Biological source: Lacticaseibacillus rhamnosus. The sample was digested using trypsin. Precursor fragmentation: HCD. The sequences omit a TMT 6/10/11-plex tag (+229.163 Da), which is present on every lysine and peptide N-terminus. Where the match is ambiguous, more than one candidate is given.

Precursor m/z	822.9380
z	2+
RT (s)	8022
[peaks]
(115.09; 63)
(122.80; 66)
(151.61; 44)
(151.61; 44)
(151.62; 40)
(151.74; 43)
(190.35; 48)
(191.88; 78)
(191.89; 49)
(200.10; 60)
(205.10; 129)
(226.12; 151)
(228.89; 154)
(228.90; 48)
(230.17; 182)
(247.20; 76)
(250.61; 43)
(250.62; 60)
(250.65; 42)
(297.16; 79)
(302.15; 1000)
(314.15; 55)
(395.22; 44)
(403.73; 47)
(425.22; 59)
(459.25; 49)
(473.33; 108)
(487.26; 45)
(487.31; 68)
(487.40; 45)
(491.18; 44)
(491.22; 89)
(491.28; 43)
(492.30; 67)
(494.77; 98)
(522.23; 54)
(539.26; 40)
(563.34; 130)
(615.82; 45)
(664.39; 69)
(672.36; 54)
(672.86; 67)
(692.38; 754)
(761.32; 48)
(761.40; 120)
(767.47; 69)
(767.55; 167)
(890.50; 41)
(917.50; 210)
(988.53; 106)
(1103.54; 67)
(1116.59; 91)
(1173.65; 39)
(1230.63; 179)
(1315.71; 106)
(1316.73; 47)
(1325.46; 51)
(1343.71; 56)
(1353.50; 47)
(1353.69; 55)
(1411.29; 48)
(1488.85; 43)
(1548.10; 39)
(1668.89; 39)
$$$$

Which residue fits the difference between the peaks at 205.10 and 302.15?
Between the peaks lies a gap of 97.05, matching proline (P), for which the residue mass is 97.05.

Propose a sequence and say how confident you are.
VYAEPQAQNIPW [firm]

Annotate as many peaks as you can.
int. QA	200.10
y1	205.10
int. PQ	226.12
whole tag	230.17
int. PQA	297.16
y2	302.15
int. AQN	314.15
int. PQAQ	425.22
b2	492.30
int. PQAQN	539.26
b3	563.34
a4	664.39
b4	692.38
b6	917.50
b7	988.53
b8	1116.59
b9	1230.63
b10	1343.71

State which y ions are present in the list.
y1 and y2.

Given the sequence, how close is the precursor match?
The computed m/z is 822.9328; the error is therefore +6.3 ppm.

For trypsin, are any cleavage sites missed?
No site was missed.

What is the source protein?
Glyceraldehyde-3-phosphate dehydrogenase (gap, A0A0E3CRJ7), residues 78 to 89.